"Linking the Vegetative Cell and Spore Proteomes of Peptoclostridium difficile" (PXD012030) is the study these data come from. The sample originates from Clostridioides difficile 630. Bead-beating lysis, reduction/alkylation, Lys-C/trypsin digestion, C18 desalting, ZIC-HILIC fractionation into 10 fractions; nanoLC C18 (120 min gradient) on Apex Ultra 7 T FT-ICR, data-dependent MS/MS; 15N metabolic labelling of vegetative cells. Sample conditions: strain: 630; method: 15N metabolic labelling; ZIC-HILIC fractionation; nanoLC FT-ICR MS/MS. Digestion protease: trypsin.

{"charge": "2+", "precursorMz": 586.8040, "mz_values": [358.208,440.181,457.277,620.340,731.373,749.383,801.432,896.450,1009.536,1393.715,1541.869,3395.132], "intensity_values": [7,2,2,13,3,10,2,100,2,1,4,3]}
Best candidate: YIFEYVPNK (99%)
Modifications: none
Molecular formula: C58H81N11O15
Precursor mass error: +1.8 ppm
Matched intensity: 93%
From protein: Oxidative stress glutamate synthase (CD630_08280, Q18A21)
Species: Clostridioides difficile
Precursor neutral mass: 1171.593 Da
Order taken from the database: P7-K9
Assigned peaks: {"358.208": "y3", "440.181": "FEY internal", "457.277": "y4", "620.340": "y5", "731.373": "y6-H2O", "749.383": "y6", "896.450": "y7", "1009.536": "y8"}